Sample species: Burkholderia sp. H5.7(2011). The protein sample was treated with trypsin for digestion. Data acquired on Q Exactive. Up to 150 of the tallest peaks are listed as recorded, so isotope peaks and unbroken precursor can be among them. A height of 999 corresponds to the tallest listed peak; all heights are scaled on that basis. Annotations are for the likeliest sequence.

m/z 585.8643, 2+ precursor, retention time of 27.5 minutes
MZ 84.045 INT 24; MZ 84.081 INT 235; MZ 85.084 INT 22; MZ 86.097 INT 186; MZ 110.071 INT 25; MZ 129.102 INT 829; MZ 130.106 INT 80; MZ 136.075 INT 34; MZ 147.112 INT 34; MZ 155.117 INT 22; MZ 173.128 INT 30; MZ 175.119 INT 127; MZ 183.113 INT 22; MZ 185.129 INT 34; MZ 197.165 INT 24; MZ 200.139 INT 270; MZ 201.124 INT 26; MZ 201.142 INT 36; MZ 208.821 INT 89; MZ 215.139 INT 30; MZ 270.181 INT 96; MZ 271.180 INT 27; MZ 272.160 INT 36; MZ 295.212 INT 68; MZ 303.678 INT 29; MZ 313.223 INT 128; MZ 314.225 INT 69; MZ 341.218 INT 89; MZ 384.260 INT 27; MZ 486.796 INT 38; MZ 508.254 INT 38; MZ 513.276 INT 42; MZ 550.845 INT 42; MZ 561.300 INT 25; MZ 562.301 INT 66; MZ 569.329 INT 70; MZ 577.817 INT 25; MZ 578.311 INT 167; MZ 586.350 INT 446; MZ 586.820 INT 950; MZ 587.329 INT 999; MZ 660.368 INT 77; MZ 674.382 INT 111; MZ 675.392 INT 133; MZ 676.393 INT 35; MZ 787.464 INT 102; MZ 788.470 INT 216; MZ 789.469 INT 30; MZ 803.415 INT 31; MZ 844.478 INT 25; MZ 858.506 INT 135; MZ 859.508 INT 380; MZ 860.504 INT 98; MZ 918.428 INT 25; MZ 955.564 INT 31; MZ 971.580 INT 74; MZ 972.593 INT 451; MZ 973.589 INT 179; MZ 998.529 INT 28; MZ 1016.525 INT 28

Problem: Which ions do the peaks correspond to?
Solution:
y1-H2O 129.102
b2 200.139
immonium K-NH3 84.081
immonium L/I 86.097
y7 858.506
b3 313.223
y5 674.382
y6 787.464
y1-H2O 13C 130.106
y8 971.580
b3-H2O 295.212
b2 13C 201.142
y1 147.112
b4 384.260
y4 561.300
immonium E-H2O 84.045
b2-NH3 183.113
immonium K-NH3 13C 85.084

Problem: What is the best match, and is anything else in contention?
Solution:
- AKLALIEREK, probability 0.99

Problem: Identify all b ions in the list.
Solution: b2, b3 and b4.

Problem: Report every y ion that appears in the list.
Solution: y1, y4, y5, y6, y7 and y8.

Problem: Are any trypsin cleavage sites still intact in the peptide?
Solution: Missed sites: 2, after K2 and R8.

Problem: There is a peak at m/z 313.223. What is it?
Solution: You are looking at b3 at m/z 313.223, which corresponds to the first 3 residues (AKL), charge 1+.